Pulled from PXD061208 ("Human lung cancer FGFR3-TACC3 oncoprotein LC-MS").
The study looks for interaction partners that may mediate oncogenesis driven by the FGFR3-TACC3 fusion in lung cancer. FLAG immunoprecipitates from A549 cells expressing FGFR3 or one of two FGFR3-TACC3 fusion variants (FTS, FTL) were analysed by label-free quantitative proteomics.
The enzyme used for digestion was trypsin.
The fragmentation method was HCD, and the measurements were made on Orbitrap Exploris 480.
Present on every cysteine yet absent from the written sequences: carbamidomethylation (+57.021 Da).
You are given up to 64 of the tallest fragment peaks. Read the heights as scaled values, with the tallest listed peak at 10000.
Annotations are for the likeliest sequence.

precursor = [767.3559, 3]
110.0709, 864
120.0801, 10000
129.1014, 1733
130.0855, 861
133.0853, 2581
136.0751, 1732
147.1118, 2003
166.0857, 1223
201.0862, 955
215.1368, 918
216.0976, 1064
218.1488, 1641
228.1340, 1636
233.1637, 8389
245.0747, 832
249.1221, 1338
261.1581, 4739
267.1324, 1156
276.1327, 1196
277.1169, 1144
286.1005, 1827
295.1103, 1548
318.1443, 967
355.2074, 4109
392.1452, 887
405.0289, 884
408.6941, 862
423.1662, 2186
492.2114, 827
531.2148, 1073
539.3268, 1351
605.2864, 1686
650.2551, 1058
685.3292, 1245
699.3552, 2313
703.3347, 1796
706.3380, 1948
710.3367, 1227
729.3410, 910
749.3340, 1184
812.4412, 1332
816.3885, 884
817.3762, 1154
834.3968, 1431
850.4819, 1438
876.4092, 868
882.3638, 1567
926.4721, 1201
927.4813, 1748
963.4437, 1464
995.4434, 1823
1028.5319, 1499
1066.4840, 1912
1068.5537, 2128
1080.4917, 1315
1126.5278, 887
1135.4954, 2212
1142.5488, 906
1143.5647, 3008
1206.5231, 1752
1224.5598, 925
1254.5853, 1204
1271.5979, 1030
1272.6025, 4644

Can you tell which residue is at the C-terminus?
Lysine (K)

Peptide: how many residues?
Residue count: 20.

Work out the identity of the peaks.
y1 +K 147.1118
y2 +N 261.1581
y5 +SEQ 605.2864
y6 +T 706.3380
y7 +Q 834.3968
y8 +E 963.4437
b4 531.2148
b7 +VHD 882.3638
b8 +L 995.4434
b9 +A 1066.4840
b11 +SA 1224.5598
y1-H2O 129.1014
y1-NH3 130.0855
y7-H2O 816.3885
y7-NH3 817.3762
y7-H2O^2+ 408.6941
b6-H2O 749.3340
b10-H2O 1135.4954
b11-H2O 1206.5231
imm. H 110.0709

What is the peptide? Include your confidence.
1. (+42.01)-MDELVHDLASALEQTSEQNK | 99%

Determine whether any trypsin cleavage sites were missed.
The peptide contains none.

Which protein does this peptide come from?
G patch domain-containing protein 2-like (GPATCH2L, Q9NWQ4), residues 1 to 20.